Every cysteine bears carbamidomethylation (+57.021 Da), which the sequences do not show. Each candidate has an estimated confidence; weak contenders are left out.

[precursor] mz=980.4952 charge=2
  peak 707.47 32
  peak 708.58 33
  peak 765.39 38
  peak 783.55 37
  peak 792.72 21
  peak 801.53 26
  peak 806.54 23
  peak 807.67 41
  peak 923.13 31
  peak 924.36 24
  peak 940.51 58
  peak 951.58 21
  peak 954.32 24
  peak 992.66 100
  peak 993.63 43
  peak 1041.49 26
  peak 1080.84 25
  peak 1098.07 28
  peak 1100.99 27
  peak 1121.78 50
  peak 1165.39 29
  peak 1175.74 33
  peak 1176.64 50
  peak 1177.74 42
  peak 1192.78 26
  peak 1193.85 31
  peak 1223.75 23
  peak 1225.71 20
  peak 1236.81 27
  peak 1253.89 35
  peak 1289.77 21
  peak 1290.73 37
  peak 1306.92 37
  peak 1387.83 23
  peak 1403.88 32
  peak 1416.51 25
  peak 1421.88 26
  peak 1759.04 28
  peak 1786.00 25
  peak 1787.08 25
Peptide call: (fo)-RNLQNNAEWVYQGAIR
Estimated probability: 0.75
Peaks accounted for:
| m/z | ion |
|---|---|
| 707.47 | y6 |
| 801.53 | b13(2+) |
| 806.54 | y7 |
| 951.58 | b8-NH3 |
| 992.66 | y8 |
| 993.63 | y8+i |
| 1121.78 | y9 |
| 1192.78 | y10 |
| 1225.71 | a10 |
| 1236.81 | b10-NH3 |
| 1253.89 | b10 |
| 1289.77 | y11-NH3 |
| 1306.92 | y11 |
| 1759.04 | y15-NH3 |
| 1786.00 | b15 |
| 1787.08 | b15+i |

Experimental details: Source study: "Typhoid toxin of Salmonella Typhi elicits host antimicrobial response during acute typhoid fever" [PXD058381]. Species sampled: Homo sapiens. Recorded for this sample: material: blood plasma, immunodepleted of 14 abundant proteins. Peptides were generated by digestion with trypsin. MS/MS on LTQ Orbitrap Elite, fragmentation by CID. The fragment scans are low resolution (about ±0.5 m/z).